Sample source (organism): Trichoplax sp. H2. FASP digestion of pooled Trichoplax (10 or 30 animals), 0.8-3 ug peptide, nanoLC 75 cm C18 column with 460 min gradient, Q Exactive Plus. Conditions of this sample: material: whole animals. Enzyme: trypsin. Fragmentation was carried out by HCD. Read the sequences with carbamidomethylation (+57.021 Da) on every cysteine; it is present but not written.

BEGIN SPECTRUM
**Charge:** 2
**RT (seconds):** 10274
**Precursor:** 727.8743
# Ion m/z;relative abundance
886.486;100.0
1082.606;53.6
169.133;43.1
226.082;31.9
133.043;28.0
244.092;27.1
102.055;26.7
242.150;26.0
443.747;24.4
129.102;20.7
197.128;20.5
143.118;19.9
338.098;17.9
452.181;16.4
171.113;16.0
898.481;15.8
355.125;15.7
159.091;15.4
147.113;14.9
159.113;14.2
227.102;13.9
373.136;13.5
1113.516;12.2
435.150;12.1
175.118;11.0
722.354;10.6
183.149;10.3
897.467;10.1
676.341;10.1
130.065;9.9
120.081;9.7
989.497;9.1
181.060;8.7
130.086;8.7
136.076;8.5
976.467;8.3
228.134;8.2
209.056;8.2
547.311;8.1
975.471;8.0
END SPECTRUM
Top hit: ENEPVPLEDATIK - 99%
PTMs: none; Molecular formula: C63H103N15O24; Matched intensity: 59%; Bond coverage: 5 of 12; From protein: NADP-dependent oxidoreductase domain-containing protein (TRIADDRAFT_29280, B3S4W9); Location: 224-236; Observed mass: 1453.734 Da
Ion assignments: a_1 at 102.06 | y_1-H2O at 129.10 | y_1-NH3 at 130.09 | y_1 at 147.11 | int PV-CO at 169.13 | int PV at 197.13 | b_2-H2O at 226.08 | int EP at 227.10 | b_2 at 244.09 | b_3-H2O at 355.13 | b_3 at 373.14 | y_8^2 at 443.75 | b_4-H2O at 452.18 | y_5 at 547.31 | y_8 at 886.49 | y_10 at 1082.61